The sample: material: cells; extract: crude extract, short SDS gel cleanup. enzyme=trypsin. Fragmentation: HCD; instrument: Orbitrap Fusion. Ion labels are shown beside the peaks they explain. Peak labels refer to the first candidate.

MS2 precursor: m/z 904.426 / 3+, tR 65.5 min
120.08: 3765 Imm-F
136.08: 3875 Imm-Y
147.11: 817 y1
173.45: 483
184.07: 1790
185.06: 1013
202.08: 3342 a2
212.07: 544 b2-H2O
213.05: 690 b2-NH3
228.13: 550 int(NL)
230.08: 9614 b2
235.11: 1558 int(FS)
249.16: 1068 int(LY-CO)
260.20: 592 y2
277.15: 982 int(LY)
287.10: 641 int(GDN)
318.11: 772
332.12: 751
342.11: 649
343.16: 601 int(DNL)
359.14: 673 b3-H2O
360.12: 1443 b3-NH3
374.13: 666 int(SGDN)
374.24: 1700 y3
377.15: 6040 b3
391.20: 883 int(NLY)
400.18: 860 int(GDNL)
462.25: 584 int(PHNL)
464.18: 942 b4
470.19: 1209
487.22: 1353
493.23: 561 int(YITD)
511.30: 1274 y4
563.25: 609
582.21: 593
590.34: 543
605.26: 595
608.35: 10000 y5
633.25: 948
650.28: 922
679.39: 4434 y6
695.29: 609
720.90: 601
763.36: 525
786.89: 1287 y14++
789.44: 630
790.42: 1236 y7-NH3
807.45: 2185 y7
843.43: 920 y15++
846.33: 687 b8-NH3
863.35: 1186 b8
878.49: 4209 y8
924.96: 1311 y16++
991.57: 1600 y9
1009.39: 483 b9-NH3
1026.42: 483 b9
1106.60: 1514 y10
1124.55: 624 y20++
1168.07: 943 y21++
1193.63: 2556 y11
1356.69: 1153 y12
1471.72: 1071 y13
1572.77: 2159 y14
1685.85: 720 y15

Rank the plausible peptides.
#1 NDFSGDNLYITDYSDLAQAPHNLK (prob. 0.99)

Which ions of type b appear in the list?
b2, b3, b4, b8 and b9.

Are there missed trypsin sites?
There are none.